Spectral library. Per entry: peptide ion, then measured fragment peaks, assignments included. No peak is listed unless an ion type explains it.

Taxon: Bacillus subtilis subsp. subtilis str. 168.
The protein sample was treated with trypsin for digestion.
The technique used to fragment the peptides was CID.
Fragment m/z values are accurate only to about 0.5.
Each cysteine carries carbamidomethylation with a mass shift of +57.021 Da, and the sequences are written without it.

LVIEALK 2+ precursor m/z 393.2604
185.1, 26 (a2)
213.1, 26 (b2)
326.3, 2 (b3)
331.3, 1 (y3)
460.3, 4 (y4)
461.5, 1 (y4 M+1)
573.4, 100 (y5)
574.4, 12 (y5 M+1)
672.5, 4 (y6)
Reliability: 0.98

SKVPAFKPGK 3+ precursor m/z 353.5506
129.1, 28 (y1-H2O)
216.2, 13 (b2)
297.3, 5 (b3-H2O)
301.2, 22 (y3)
315.3, 13 (b3)
324.6, 10 (y9^3 or y6^2)
372.9, 57 (y7^2)
422.5, 100 (y8^2)
429.4, 7 (y4)
457.0, 4 (b9^2)
483.4, 7 (b5)
576.4, 11 (y5)
630.5, 9 (b6)
647.5, 6 (y6)
Reliability: 0.99